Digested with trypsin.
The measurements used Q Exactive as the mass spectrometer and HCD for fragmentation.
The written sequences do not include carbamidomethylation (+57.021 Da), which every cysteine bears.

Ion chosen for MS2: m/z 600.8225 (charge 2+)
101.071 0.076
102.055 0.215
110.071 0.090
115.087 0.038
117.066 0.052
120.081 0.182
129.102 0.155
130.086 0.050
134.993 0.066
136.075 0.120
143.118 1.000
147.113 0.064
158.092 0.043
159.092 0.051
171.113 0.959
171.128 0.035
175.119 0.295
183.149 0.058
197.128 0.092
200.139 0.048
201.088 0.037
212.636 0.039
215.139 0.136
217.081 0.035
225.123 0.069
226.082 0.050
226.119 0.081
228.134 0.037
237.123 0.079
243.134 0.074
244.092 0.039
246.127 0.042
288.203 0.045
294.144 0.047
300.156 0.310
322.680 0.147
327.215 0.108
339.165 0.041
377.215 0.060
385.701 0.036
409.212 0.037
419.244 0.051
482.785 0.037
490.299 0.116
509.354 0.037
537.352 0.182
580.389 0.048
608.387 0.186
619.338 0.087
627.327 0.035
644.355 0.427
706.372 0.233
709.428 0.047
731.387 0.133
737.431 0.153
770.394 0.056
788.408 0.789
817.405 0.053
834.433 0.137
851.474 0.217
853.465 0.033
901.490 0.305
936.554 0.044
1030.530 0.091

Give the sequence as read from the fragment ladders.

The precursor, m/z 600.8225 with charge state 2+, has neutral mass 1199.630 Da.

y series, C-terminal end first, starting from the mass of water plus a proton (19.018):
y1 175.119: +156.101 = R
y2 288.203: +113.084 = L/I
y3 419.244: +131.041 = M
y5 644.355: +225.111 = possibly P + Q
y6 731.387: +87.032 = S
y7 788.408: +57.021 = G
y8 901.490: +113.082 = L/I
y9 1030.530: +129.040 = E
From: last y ion; to: whole peptide (MH+); difference: 170.11 = possibly A + V, or G + L/I

b ions in order from the N-terminus, measured from a proton (1.007):
b2 171.113: +170.106 = possibly A + V, or G + L/I
b3 300.156: +129.043 = E

Partial sequence: [170.106]ELGS[225.111]MLR. Leu and Ile weigh the same, so both are written L.

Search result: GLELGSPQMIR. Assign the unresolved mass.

Gap 170.106 -> GL (170.106)
Gap 225.111 -> PQ (225.111)
Calculated mass 1199.633 Da; observed 1199.630 Da.

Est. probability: 99%
Explained peaks: a2 (143.118); b2 (171.113); y7 (788.408); y5 (644.355); b3 (300.156); y8 (901.490); y1 (175.119); imm(E) (102.055); y5 2+ (322.680); int LE-CO (215.139); y6 (731.387); y9 (1030.530); int PQ (226.119); imm(Q) (101.071); int LE (243.134); int LE-H2O (225.123); y7-H2O (770.394); y3 (419.244); y2 (288.203); y1-NH3 (158.092); y7-H2O 2+ (385.701); y5-NH3 (627.327)
Further peaks fit a co-eluting peptide: RVAPLAENLQSELTTR [z=3] - b3 (327.215); y3 (377.215); y4 (490.299); b5 (537.352); b6 (608.387); y5 (619.338); y6 (706.372); b7 (737.431); y7 (834.433); b8 (851.474)